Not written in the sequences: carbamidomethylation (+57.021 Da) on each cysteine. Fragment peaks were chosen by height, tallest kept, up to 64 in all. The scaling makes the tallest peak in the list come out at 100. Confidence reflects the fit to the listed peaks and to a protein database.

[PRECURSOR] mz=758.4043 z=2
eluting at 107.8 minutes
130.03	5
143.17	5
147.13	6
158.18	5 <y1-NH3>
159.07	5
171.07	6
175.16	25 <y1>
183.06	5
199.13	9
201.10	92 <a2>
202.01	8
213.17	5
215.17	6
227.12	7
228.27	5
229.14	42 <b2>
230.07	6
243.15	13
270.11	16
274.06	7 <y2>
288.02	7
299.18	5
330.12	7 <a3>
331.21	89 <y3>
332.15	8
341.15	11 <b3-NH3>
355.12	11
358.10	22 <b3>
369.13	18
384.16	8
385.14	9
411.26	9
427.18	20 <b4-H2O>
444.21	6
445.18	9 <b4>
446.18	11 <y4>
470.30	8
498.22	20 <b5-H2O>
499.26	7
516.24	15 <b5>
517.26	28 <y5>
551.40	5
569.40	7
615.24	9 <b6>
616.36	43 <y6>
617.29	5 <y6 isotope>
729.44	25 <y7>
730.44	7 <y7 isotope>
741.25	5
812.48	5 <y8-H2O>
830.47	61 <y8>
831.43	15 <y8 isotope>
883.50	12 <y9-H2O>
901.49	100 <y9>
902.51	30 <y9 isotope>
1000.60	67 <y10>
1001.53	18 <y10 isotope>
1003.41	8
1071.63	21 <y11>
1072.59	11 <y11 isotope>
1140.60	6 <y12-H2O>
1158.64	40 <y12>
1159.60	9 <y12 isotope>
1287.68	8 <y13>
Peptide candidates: {"DLESAVATLVADGVR": 0.99}
PTMs: none | Molecular formula: C64H110N18O24 | Theoretical neutral mass: 1514.7940 Da | Cleavages seen: 13 of 14 | Species: Mycolicibacterium smegmatis | Order not shown by the fragments: D1-L2

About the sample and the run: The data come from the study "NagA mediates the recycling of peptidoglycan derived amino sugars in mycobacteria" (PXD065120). The sample was obtained from Mycolicibacterium smegmatis. The sample: material: whole cells; medium: Middlebrook 7H9; time: mid-exponential phase (OD600 0.8); genotype: nagA deletion mutant. Protease for the digest: trypsin. These spectra were measured on Orbitrap Fusion. Expect fragment mass errors of up to 0.5 m/z.